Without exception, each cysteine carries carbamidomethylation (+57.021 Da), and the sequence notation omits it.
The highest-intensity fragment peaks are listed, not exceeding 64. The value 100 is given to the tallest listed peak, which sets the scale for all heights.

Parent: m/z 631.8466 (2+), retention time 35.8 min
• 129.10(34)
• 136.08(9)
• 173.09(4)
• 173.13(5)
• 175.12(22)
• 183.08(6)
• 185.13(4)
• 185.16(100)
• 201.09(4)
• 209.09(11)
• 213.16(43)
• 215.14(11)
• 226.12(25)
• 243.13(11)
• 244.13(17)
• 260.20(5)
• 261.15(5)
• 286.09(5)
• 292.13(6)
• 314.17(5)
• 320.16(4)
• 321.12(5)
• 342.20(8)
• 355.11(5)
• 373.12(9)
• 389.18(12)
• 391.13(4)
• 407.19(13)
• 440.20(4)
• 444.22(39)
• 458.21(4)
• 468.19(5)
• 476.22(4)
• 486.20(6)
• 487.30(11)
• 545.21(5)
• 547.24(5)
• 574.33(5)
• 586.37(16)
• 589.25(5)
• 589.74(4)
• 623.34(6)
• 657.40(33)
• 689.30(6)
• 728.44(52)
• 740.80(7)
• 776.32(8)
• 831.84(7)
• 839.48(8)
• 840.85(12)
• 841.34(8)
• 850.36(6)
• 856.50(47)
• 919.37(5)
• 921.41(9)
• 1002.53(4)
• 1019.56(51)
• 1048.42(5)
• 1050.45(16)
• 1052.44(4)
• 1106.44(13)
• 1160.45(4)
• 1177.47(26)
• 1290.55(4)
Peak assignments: 175.12 y1 +R, 487.30 y4 +QAL, 586.37 y5 +V, 657.40 y6 +A, 728.44 y7 +A, 856.50 y8 +Q, 1019.56 y9 +Y, 574.33 y10++ +K, 244.13 b2 +DK, 407.19 b3 +Y, 839.48 y8-NH3, 1002.53 y9-NH3, 226.12 b2-H2O, 389.18 b3-H2O, 444.22 b8-NH3++, 185.13 AL internal, 292.13 YQ internal, 136.08 Imm-Y
Top hit: DKYQAAVQALR
Probability correct: 0.99
Competing matches: nothing close
Modifications: none
Elemental formula: C55H91N17O17
Calculated mass: 1261.6779 Da
Precursor error: +0.6 ppm
Neutral mass: 1261.679 Da

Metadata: The origin of the sample is Homo sapiens. Precursors were fragmented using HCD.